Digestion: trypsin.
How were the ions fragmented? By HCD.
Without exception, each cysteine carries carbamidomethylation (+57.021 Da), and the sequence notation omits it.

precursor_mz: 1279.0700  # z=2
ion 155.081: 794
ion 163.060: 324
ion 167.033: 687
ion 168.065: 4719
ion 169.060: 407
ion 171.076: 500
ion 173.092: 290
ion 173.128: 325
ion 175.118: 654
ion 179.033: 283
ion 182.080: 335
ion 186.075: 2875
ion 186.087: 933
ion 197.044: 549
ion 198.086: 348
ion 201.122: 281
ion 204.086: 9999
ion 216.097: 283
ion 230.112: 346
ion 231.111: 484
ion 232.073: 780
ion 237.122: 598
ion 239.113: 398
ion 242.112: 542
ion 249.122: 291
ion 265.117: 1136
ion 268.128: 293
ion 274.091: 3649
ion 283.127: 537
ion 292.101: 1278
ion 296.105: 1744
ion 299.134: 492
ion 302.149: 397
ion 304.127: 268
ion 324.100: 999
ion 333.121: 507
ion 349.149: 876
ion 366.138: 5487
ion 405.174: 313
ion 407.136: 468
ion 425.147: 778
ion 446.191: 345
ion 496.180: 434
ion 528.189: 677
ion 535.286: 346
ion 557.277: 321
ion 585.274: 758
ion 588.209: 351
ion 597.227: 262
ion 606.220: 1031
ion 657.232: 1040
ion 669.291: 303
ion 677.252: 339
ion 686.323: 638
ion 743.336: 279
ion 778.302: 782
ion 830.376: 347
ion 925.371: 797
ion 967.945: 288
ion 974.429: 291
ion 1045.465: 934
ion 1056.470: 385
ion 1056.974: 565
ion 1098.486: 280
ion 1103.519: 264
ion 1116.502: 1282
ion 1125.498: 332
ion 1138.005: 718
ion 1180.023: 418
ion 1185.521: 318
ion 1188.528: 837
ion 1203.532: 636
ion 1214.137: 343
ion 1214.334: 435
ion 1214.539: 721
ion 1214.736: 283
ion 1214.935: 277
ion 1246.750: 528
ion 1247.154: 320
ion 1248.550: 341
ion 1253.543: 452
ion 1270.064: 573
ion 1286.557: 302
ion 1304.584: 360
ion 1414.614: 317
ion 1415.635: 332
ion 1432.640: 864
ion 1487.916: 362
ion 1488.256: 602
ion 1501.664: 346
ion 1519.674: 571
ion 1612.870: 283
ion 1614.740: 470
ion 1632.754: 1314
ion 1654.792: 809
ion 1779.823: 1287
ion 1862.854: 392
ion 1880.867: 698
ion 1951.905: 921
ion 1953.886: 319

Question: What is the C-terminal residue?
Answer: Tyrosine (Y)

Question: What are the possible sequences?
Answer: {"GQYVHTGSSGAASTQSLFTACYTY": "99%"}

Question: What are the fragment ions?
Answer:
1632.754 b17
1779.823 b18
1116.502 b12
265.117 y2-18
606.220 y4
1045.465 b11
186.087 b2
1951.905 b20
349.149 b3
1432.640 b15
1188.528 b23(2+)
925.371 y7
778.302 y6
425.147 internal CYT
585.274 b5
1138.005 b22(2+)
1880.867 b19
686.323 b6
1203.532 b13
1270.064 prec-18(2+)
1519.674 b16
1056.974 b21(2+)+i
283.127 y2
333.121 internal TAC
1614.740 b17-18
407.136 internal CYT-18
1253.543 y10
496.180 internal TACY
1180.023 b23-17(2+)
169.060 b2-17
1862.854 b19-18
1056.470 b21(2+)
1304.584 b14
588.209 y4-18
198.086 internal SGA-18
830.376 b8
230.112 internal AAS
1501.664 b16-18
446.191 y3
677.252 y5
182.080 y1
557.277 a5
1185.521 b13-18
669.291 b6-17
974.429 b10
967.945 b20-17(2+)
216.097 internal SGA
1098.486 b12-18

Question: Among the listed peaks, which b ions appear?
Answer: b2, b3, b5, b6, b8, b10, b11, b12, b13, b14, b15, b16, b17, b18, b19, b20, b21, b22 and b23.

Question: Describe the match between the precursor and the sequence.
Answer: Calculated m/z 1279.0686 implies an error of +1.1 ppm.